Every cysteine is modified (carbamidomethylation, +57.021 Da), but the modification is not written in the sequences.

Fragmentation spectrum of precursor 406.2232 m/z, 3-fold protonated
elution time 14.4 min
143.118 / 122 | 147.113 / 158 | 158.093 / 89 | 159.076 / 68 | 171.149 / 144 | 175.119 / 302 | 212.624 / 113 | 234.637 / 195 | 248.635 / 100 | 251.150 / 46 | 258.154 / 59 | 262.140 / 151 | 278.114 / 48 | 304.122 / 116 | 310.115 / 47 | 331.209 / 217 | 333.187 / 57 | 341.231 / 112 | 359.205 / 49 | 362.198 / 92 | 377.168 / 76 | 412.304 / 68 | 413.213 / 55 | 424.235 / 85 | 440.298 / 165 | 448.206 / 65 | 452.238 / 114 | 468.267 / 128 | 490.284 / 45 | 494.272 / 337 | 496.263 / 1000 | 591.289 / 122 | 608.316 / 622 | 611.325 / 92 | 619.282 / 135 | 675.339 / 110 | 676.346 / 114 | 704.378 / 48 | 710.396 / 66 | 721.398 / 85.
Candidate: TRTHINYGVR 0.99
Mods: none
Molecular formula: C52H85N19O15
Error: +0.4 ppm
Backbone bonds with an ion: 7 of 9
Specificity: one end was not made by the enzyme
Annotation: 158.093 y1-NH3, 175.119 y1, 248.635 b4++, 251.150 internal-HI, 258.154 b2, 278.114 internal-NY, 331.209 y3, 359.205 b3, 362.198 b6++, 468.267 a4, 494.272 y4, 496.263 b4, 591.289 y5-NH3, 608.316 y5, 704.378 y6-NH3, 721.398 y6

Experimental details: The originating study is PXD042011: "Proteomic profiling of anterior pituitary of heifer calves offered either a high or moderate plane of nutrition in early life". Organism: Bos taurus. Recorded for this sample: material: anterior pituitary; time: 21 weeks of age. enzyme=trypsin. The peptide ions were fragmented by HCD; the mass spectrometer was Q Exactive HF.